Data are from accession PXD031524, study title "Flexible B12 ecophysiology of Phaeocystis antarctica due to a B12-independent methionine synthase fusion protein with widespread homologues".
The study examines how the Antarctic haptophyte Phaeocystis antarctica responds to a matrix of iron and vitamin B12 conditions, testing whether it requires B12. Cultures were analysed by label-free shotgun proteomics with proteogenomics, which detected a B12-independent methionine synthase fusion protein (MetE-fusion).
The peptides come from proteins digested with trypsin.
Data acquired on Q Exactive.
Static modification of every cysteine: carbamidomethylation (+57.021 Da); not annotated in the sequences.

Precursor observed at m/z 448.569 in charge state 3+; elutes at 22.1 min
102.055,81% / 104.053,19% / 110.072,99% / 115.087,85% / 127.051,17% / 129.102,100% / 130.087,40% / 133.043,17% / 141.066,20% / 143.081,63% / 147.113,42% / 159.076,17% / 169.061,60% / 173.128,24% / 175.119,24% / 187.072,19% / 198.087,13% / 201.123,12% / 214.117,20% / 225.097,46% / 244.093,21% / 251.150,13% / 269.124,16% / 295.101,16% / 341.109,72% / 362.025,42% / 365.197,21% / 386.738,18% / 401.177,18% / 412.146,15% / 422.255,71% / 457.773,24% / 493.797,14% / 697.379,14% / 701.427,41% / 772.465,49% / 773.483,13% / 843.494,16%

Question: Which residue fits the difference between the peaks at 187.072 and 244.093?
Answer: The residue matching the gap of 57.021 is glycine (G), residue mass 57.021.

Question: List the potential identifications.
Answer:
- EGGDAAAATRPLSK (0.99)

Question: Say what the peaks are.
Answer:
129.102 → y1-H2O
115.087 → AA-CO internal
102.055 → a1
341.109 → b4-H2O
422.255 → y8 2+
143.081 → AA internal
169.061 → b2-H2O
772.465 → y7
147.113 → y1
701.427 → y6
130.087 → y1-NH3
457.773 → y9 2+
173.128 → LS-CO internal
244.093 → b3
214.117 → AAA internal
187.072 → b2
386.738 → y7 2+
159.076 → a2
843.494 → y8
412.146 → b5-H2O
201.123 → LS internal

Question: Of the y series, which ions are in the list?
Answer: y1, y6, y7, y8 and y9.

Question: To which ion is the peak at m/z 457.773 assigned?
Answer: m/z 457.773 is assigned as y9 2+, that is, the last 9 residues (AAATRPLSK), charge 2+.